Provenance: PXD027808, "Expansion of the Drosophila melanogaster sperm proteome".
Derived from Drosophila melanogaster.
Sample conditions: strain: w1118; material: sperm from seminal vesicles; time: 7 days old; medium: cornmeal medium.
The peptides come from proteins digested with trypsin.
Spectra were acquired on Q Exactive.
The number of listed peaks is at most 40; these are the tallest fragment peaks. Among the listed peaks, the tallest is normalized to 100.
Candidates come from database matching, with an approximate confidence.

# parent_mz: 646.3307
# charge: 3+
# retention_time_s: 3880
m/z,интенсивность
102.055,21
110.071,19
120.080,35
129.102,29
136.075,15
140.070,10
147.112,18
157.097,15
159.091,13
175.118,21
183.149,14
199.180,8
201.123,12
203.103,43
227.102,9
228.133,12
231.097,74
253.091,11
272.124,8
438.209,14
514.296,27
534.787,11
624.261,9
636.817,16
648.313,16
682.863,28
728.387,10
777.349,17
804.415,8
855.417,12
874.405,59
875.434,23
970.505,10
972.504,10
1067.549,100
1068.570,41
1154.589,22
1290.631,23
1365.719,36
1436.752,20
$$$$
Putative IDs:
- TEVGDAPISPPHFTAELR (0.90)
Elemental formula: C86H133N23O28
Calculated monoisotopic mass: 1935.9690 Da
Error: +0.6 ppm
Source protein: Titin (sls, Q9I7U4)
Organism: Drosophila melanogaster
Measured neutral mass: 1935.970 Da
Residues whose order the peaks leave open: T1-E2, G4-A6, P7-I8, P11-L17
Assignments:
| m/z | ion |
|---|---|
| 102.055 | imm(E) |
| 110.071 | imm(H) |
| 120.080 | imm(F) |
| 129.102 | internal VG-CO |
| 157.097 | internal VG |
| 175.118 | y1 |
| 201.123 | internal IS |
| 203.103 | a2 |
| 231.097 | b2 |
| 272.124 | internal VGD |
| 682.863 | y12++ |
| 804.415 | y15++ |
| 970.505 | y8 |
| 1067.549 | y9 |
| 1154.589 | y10 |